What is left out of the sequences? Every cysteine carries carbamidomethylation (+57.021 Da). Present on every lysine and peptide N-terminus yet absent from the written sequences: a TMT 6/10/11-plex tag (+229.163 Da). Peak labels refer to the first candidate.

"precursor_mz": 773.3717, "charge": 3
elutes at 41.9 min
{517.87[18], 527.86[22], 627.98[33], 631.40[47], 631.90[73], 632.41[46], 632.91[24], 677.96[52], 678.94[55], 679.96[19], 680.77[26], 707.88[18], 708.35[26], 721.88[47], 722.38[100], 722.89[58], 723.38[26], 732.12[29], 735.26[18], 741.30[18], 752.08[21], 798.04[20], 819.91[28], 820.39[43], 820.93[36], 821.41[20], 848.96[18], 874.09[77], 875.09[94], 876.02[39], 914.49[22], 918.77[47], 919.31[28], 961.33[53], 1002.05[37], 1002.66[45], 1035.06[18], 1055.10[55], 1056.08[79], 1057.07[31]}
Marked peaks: 678.94 y4, 875.09 y6, 1035.06 y7, 517.87 y7++, 631.90 y9++, 798.04 b5, 1055.10 b7, 527.86 b7++, 722.38 b10++, 820.39 b12++, 848.96 b13++, 914.49 b14++, 679.96 y4 isotope, 876.02 y6 isotope
Best match: HSQTDQEPMCPVGMN[+0.9840]K
Estimated probability: 30%

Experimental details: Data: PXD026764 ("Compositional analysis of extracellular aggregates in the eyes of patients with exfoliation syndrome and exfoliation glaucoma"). Sample source (organism): Homo sapiens. Experimental condition: material: lens capsule; fraction: 23% acetonitrile elution step. The protease here was trypsin. Peptides were fragmented with CID and the spectra were recorded on Orbitrap Fusion. Low-resolution MS/MS; allow 0.5 m/z on fragment masses.